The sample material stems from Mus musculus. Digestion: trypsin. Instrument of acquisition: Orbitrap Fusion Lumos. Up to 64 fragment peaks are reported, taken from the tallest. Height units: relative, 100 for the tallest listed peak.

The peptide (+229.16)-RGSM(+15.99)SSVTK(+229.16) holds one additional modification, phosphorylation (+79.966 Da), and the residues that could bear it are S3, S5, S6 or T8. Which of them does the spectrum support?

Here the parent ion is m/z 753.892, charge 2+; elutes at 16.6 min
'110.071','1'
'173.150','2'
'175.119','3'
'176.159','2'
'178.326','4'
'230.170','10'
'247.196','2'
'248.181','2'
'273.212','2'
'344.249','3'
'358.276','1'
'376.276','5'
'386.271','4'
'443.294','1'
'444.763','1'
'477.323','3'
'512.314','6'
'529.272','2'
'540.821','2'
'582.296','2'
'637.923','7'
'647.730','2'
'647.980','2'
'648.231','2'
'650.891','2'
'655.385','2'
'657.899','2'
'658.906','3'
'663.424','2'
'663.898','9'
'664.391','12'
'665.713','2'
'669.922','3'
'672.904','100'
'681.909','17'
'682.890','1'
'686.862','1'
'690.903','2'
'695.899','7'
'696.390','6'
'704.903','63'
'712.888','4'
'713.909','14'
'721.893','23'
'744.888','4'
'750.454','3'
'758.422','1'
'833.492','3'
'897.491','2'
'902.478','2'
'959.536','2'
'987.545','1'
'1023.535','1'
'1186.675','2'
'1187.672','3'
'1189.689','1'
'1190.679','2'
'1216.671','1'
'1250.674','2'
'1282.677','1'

The peptide is (+229.16)-RGS(+79.97)M(+15.99)SSVTK(+229.16), with the modification on S3. The signal assigned to y5 at 750.454 and y6 at 897.491 is compatible with S3 and not with S5. A modification at S3 accounts for y4 at 663.424, y5 at 750.454 and y6 at 897.491, whereas one at S6 does not. The ions y2 at 477.323, y4 at 663.424 and y5 at 750.454 fit S3 and not T8.

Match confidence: confident
Interpreted peaks:
376.276,y1
477.323,y2
663.424,y4
750.454,y5
897.491,y6
386.271,b1
443.294,b2
833.492,y6-64
1023.535,y8-98
512.314,b3-98
358.276,a1
582.296,a3
704.903,precursor-98^2
721.893,precursor-64^2
744.888,precursor-18^2
230.170,whole tag